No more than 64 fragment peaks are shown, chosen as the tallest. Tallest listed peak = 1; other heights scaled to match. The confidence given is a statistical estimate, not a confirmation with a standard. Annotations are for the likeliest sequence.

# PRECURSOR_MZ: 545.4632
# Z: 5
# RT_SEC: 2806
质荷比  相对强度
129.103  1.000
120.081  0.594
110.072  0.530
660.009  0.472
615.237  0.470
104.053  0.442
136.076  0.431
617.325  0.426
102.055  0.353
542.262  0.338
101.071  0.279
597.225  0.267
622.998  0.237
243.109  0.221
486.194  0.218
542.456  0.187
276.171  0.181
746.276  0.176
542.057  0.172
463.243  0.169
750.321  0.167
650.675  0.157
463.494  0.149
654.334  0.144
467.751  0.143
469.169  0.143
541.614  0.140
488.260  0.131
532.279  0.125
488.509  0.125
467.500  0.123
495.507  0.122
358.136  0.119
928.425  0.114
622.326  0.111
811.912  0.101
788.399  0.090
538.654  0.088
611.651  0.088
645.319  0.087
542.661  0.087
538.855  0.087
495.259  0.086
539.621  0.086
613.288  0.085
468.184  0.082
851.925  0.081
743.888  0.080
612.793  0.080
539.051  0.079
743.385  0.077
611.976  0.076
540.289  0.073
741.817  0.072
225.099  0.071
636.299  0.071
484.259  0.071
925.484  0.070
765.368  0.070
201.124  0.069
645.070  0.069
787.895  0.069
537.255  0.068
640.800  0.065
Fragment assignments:
  243.11 y2 +HS
  358.14 y3 +D
  486.19 y4 +Q
  615.24 y5 +E
  746.28 y6 +M
  750.32 y13 2+
  276.17 b2 +FK
  743.39 b13 2+
  811.91 b14 2+ +H
  541.61 b14 3+
  925.48 b16 2+ +LN
  617.33 b16 3+
  660.01 b17 3+ +Q
  225.10 y2-H2O
  468.18 y4-H2O
  469.17 y4-NH3
  597.23 y5-H2O
  540.29 b9-NH3 2+
  542.06 p-NH3 5+
  101.07 Q immonium
  102.06 E immonium
  104.05 M immonium
  110.07 H immonium
  120.08 F immonium
  542.26 p-NH3 5+ isotope
  743.89 b13 2+ isotope
Putative peptide: FKVEVHKNNQGGFHLNQMEQDHS - 90%
Formula: C117H175N37O37S
Monoisotopic mass: 2722.2670 Da
Precursor error: +4.6 ppm
Intensity explained: 55%
Bonds covered: 10 of 22

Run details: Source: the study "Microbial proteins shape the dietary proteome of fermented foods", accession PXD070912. The sample: material: tempeh; extract: SDS lysate, S-Trap tryptic peptides. Protease for the digest: trypsin. These are HCD spectra acquired on Orbitrap Exploris 480.